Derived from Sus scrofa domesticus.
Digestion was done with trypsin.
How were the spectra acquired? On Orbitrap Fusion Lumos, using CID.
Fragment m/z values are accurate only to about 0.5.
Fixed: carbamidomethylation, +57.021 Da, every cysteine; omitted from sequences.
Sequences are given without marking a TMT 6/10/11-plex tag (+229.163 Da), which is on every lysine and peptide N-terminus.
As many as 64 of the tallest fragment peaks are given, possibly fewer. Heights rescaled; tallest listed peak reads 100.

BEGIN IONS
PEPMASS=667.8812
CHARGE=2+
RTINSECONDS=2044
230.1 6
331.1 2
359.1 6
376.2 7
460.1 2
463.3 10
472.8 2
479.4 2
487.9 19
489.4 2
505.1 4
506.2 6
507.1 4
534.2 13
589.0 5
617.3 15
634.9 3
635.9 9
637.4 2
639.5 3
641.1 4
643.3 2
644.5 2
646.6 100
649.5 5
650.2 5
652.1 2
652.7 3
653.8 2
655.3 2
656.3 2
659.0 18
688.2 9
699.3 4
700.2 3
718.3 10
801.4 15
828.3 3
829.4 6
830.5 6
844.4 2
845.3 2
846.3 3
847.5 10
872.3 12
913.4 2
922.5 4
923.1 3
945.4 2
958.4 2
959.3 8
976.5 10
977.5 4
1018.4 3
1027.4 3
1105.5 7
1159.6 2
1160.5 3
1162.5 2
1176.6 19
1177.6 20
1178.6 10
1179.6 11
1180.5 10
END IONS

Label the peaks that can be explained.
376.2  y1 +K
463.3  y2 +S
534.2  y3 +A
718.3  y5 +AL
847.5  y6 +E
976.5  y7 +E
617.3  b3 +EEE
688.2  b4 +A
801.4  b5 +L
872.3  b6 +A
959.3  b7 +S
829.4  y6-18
958.4  y7-18
331.1  a1
659.0  prec-18(2+)
977.5  y7 M+1

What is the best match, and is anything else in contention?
{"EEEALASK": 0.99}

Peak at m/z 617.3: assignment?
m/z 617.3 is b3: the first 3 residues (EEE), charge 1+.

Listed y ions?
y1, y2, y3, y5, y6 and y7.

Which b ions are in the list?
b3, b4, b5, b6 and b7.

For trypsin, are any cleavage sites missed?
No missed sites.